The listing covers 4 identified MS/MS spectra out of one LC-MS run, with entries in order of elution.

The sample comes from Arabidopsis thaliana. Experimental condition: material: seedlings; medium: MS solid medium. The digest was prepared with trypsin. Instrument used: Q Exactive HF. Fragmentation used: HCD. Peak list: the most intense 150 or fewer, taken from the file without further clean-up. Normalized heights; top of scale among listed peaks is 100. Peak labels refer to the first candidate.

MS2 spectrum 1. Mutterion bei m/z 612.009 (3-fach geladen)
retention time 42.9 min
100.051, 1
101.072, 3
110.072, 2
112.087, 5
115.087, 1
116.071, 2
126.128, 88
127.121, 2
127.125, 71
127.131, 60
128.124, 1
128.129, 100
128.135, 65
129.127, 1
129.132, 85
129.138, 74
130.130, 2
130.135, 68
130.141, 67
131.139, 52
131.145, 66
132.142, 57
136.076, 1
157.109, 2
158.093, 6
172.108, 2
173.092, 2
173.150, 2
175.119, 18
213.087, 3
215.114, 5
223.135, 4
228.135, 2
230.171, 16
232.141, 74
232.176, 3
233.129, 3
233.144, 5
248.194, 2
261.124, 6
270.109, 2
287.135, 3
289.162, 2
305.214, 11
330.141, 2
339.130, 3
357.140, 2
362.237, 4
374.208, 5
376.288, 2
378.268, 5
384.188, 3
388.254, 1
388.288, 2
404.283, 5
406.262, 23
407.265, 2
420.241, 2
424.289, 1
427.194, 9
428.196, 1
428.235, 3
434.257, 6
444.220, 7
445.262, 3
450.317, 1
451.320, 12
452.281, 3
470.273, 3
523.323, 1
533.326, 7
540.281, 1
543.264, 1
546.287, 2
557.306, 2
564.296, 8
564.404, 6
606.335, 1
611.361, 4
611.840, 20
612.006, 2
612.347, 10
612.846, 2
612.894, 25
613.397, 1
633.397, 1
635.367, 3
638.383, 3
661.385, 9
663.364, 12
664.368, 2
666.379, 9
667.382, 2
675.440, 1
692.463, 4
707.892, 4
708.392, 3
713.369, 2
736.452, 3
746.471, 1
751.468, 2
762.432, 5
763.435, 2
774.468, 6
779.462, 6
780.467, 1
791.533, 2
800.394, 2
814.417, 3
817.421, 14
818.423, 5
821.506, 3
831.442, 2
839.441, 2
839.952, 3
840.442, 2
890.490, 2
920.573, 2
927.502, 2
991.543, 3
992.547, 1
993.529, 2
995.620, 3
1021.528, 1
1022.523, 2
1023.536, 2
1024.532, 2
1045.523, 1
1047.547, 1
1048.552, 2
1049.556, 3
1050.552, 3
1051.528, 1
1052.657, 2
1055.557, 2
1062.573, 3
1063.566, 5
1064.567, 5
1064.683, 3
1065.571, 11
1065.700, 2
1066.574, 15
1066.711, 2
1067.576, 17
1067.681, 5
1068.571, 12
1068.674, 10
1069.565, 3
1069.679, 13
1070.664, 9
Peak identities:
- 128.129: tag reporter
- 126.128: tag reporter
- 129.132: tag reporter
- 129.138: tag reporter
- 127.125: tag reporter
- 130.135: tag reporter
- 130.141: tag reporter
- 131.145: tag reporter
- 128.135: tag reporter
- 127.131: tag reporter
- 132.142: tag reporter
- 131.139: tag reporter
- 175.119: y1
- 663.364: b4
- 305.214: intact tag
- 564.296: b3
- 158.093: y1-NH3
- 112.087: immonium R-NH3
- 762.432: b5
- 223.135: y3 2+
- 707.892: y13 2+
- 445.262: y3
- 428.235: y3-NH3
- 101.072: immonium Q
- 814.417: y7-NH3
- 635.367: a4
- 708.392: y13 2+ isotope
- 664.368: b4 isotope
- 612.006: parent 3+
- 831.442: y7
- 890.490: b6
- 420.241: b1
- 713.369: y6-NH3
- 763.435: b5 isotope
- 546.287: b3-H2O
- 1055.557: y9-NH3
- 927.502: y8-NH3
- 127.121: tag reporter
- 130.130: tag reporter
- 157.109: y1-H2O
- 128.124: tag reporter
- 129.127: tag reporter
- 543.264: y4-NH3
- 606.335: parent-NH3 3+
Candidates:
#1 (tmtpro)-DGSVVQLTAVDNRR [fairly confident, 90%]
Probable second peptide in the scan: (tmtpro)-TPYLPDGR, charge 2, m/z 611.84; its peaks: y2 232.141, y4 444.220, y5 557.306, b3 666.379, b4 779.462, y7 817.421, b6 991.543

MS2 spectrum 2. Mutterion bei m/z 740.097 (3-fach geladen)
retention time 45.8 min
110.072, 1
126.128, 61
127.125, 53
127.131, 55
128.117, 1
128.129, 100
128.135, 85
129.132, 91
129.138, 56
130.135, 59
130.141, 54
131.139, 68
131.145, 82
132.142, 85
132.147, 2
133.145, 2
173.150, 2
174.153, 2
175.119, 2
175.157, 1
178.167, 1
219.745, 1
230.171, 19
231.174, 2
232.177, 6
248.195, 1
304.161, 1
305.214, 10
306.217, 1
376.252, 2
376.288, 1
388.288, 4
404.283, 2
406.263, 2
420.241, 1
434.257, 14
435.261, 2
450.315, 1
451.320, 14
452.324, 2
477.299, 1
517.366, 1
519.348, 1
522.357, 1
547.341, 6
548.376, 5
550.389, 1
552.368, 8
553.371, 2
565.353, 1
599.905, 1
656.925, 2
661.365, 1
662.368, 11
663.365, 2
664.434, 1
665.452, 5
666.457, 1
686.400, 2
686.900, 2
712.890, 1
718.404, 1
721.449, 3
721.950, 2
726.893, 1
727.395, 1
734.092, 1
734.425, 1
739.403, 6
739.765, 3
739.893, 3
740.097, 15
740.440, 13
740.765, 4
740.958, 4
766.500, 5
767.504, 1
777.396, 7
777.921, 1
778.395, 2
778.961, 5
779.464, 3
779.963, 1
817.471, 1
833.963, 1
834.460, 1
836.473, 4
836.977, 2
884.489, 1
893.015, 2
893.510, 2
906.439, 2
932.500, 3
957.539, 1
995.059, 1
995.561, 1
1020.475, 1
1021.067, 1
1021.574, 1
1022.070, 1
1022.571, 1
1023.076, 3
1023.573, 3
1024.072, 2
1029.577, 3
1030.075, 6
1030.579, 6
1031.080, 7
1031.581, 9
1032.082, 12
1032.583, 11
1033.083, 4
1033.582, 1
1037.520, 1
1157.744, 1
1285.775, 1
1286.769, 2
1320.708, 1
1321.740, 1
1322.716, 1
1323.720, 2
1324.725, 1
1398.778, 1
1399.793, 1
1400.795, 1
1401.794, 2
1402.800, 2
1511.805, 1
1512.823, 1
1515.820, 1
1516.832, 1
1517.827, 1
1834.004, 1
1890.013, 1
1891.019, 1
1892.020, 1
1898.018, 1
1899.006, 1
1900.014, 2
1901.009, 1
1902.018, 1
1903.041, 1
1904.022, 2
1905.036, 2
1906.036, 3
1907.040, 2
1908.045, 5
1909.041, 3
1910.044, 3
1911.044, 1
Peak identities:
- 128.129: tag reporter
- 129.132: tag reporter
- 132.142: tag reporter
- 128.135: tag reporter
- 131.145: tag reporter
- 131.139: tag reporter
- 126.128: tag reporter
- 130.135: tag reporter
- 129.138: tag reporter
- 127.131: tag reporter
- 130.141: tag reporter
- 127.125: tag reporter
- 740.097: parent 3+
- 451.320: y1
- 434.257: b1
- 662.368: b3
- 305.214: intact tag
- 552.368: y2
- 777.396: b4
- 547.341: b2
- 766.500: y4
- 778.961: y8 2+
- 665.452: y3
- 836.473: y9 2+
- 721.449: y7 2+
- 779.464: y8 2+ isotope
- 132.147: tag reporter
- 406.263: a1
- 452.324: y1 isotope
- 906.439: b5
- 893.015: y10 2+
- 893.510: y10 2+ isotope
- 133.145: tag reporter
- 435.261: b1 isotope
- 663.365: b3 isotope
- 721.950: y7 2+ isotope
- 553.371: y2 isotope
- 778.395: b4 isotope
- 836.977: y9 2+ isotope
- 656.925: y6 2+
- 726.893: b7 2+
- 519.348: a2
- 734.425: parent-H2O 3+ isotope
- 1020.475: b6
- 734.092: parent-H2O 3+
- 599.905: y5 2+
- 767.504: y4 isotope
- 666.457: y3 isotope
- 884.489: b10 2+
- 727.395: b7 2+ isotope
- 833.963: b9 2+
- 834.460: b9 2+ isotope
- 306.217: intact tag isotope
- 779.963: y8 2+ 2nd isotope
Candidates:
#1 (tmtpro)-EIDDENK(tmtpro)TLTK(tmtpro) [confident, 99%]

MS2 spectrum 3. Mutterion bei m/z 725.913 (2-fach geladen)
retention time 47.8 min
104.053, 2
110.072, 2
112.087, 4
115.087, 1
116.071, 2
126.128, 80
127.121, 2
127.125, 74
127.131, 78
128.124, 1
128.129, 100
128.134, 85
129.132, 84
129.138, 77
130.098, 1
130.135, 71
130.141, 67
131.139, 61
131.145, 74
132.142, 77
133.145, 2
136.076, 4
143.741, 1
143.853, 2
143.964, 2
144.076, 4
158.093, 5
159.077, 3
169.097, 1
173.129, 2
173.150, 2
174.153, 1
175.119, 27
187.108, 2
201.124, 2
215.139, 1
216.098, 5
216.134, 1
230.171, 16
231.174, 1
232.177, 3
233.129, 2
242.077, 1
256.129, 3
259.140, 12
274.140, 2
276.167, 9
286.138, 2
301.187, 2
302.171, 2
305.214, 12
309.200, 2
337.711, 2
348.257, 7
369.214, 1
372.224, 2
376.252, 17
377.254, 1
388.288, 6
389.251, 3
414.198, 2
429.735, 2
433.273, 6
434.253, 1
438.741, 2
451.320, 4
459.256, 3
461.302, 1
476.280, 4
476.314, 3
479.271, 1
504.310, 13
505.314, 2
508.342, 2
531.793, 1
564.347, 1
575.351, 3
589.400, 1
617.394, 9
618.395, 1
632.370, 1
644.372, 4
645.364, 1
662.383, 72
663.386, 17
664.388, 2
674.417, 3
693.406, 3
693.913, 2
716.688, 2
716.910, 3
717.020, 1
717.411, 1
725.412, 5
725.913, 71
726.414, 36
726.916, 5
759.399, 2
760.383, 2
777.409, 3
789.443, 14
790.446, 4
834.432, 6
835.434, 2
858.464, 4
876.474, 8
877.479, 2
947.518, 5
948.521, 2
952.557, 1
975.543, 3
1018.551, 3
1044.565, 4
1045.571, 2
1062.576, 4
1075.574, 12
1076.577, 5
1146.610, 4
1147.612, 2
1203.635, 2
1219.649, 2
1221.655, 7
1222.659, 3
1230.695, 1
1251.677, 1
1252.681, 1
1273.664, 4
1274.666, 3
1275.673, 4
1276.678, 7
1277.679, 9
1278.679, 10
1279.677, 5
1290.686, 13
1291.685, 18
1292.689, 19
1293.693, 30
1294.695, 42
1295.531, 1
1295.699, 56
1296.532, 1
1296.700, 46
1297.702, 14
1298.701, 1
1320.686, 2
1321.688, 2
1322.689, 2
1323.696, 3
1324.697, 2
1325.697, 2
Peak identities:
- 128.129: tag reporter
- 128.134: tag reporter
- 129.132: tag reporter
- 126.128: tag reporter
- 127.131: tag reporter
- 129.138: tag reporter
- 132.142: tag reporter
- 131.145: tag reporter
- 127.125: tag reporter
- 662.383: y6
- 130.135: tag reporter
- 725.913: parent 2+
- 130.141: tag reporter
- 131.139: tag reporter
- 726.414: parent 2+ isotope
- 175.119: y1
- 663.386: y6 isotope
- 376.252: b1
- 789.443: b6
- 504.310: b3
- 305.214: intact tag
- 259.140: y2-NH3
- 1075.574: y11
- 276.167: y2
- 617.394: b4
- 876.474: b7
- 348.257: a1
- 834.432: y8
- 433.273: b2
- 726.916: parent 2+ 2nd isotope
- 947.518: y9
- 158.093: y1-NH3
- 1076.577: y11 isotope
- 112.087: immonium R-NH3
- 644.372: y6-H2O
- 476.280: y4
- 1044.565: b9-H2O
- 858.464: b7-H2O
- 1062.576: b9
- 790.446: b6 isotope
- 575.351: y5
- 389.251: y3
- 459.256: y4-NH3
- 777.409: y7
- 674.417: b5
- 716.910: parent-H2O 2+
- 975.543: b8
- 256.129: SVS-H2O internal
- 476.314: a3
- 1018.551: y10
- 664.388: y6 2nd isotope
- 274.140: SVS internal
- 372.224: y3-NH3
- 877.479: b7 isotope
- 835.434: y8 isotope
- 760.383: y7-NH3
- 173.129: SI-CO internal
- 759.399: y7-H2O
- 948.521: y9 isotope
- 505.314: b3 isotope
- 127.121: tag reporter
- 286.138: LGD internal
- 302.171: SIT internal
- 133.145: tag reporter
- 187.108: SV internal
- 1045.571: b9-H2O isotope
- 201.124: SI internal
- 717.411: parent-H2O 2+ isotope
- 169.097: SV-H2O internal
- 377.254: b1 isotope
- 215.139: IT internal
- 589.400: a4
- 128.124: tag reporter
- 618.395: b4 isotope
Candidates:
#1 (tmtpro)-AGALGDSVSITR [confident, 99%]

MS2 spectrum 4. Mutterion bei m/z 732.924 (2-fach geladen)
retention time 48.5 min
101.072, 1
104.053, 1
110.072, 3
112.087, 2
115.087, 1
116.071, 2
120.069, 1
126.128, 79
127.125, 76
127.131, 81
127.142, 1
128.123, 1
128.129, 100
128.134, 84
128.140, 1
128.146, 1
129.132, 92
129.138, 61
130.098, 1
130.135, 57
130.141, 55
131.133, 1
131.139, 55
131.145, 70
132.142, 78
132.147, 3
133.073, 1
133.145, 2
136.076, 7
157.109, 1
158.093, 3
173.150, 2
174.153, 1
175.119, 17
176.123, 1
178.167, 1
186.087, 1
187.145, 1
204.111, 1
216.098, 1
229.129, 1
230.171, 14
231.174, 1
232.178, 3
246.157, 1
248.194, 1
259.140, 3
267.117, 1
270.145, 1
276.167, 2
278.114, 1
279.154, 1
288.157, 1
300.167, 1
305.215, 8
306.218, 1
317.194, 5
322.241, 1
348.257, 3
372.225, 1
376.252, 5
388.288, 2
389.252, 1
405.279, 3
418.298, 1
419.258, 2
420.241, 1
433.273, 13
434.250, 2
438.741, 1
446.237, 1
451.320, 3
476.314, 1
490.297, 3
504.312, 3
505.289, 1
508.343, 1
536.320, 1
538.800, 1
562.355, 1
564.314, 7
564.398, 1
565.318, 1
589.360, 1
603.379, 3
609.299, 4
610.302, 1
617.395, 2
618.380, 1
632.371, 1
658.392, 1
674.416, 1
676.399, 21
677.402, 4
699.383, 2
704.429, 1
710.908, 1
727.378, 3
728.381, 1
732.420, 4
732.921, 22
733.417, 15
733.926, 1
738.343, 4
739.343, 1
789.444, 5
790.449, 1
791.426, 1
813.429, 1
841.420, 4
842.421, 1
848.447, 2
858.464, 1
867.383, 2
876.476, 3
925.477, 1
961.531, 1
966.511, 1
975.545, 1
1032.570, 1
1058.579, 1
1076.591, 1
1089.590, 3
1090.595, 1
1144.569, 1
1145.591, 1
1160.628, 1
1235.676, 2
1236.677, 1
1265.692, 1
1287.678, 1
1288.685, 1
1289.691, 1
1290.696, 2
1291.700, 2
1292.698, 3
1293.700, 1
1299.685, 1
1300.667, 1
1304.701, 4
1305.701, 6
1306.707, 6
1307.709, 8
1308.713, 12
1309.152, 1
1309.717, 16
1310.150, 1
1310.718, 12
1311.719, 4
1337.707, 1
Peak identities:
- 128.129: tag reporter
- 129.132: tag reporter
- 128.134: tag reporter
- 127.131: tag reporter
- 126.128: tag reporter
- 132.142: tag reporter
- 127.125: tag reporter
- 131.145: tag reporter
- 129.138: tag reporter
- 130.135: tag reporter
- 130.141: tag reporter
- 131.139: tag reporter
- 732.921: parent 2+
- 676.399: y6
- 175.119: y1
- 733.417: parent 2+ isotope
- 433.273: b2
- 305.215: intact tag
- 789.444: b6
- 376.252: b1
- 677.402: y6 isotope
- 158.093: y1-NH3
- 490.297: y4
- 504.312: b3
- 1089.590: y11
- 876.476: b7
- 259.140: y2-NH3
- 348.257: a1
- 405.279: a2
- 132.147: tag reporter
- 617.395: b4
- 112.087: immonium R-NH3
- 133.145: tag reporter
- 848.447: y8
- 276.167: y2
- 1090.595: y11 isotope
- 858.464: b7-H2O
- 128.140: tag reporter
- 389.252: y3
- 1058.579: b9-H2O
- 1032.570: y10
- 128.123: tag reporter
- 658.392: y6-H2O
- 961.531: y9
- 176.123: y1 isotope
- 476.314: a3
- 131.133: tag reporter
- 157.109: y1-H2O
- 1076.591: b9
- 791.426: y7
- 270.145: SVT-H2O internal
- 790.449: b6 isotope
- 306.218: intact tag isotope
- 674.416: b5
- 975.545: b8
- 288.157: SVT internal
- 372.225: y3-NH3
Candidates:
#1 (tmtpro)-AGALGDSVTITR [confident, 99%]